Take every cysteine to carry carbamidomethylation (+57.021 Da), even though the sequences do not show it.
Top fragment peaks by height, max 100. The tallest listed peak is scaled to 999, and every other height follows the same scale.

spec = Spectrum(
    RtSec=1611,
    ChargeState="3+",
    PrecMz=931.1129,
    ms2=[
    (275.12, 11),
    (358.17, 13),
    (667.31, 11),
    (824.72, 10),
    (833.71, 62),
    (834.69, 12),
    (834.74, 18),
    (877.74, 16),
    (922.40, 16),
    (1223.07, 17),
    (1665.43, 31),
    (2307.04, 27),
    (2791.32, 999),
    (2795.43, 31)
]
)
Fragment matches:
667.31: y13²⁺
2307.04: y22
1223.07: b24²⁺
2791.32: precursor
Match: DAGLKPSDINYVNAHGTSTM(ox)ADGIEAK (prob. 60%) or none of these (prob. 40%)
Precursor neutral mass: 2790.317 Da

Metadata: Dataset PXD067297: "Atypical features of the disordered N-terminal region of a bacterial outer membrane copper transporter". Sample species: Caulobacter vibrioides NA1000. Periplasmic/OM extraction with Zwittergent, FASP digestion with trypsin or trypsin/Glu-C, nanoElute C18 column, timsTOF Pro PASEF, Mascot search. The protease used was trypsin. Mass spectrometer: timsTOF Pro.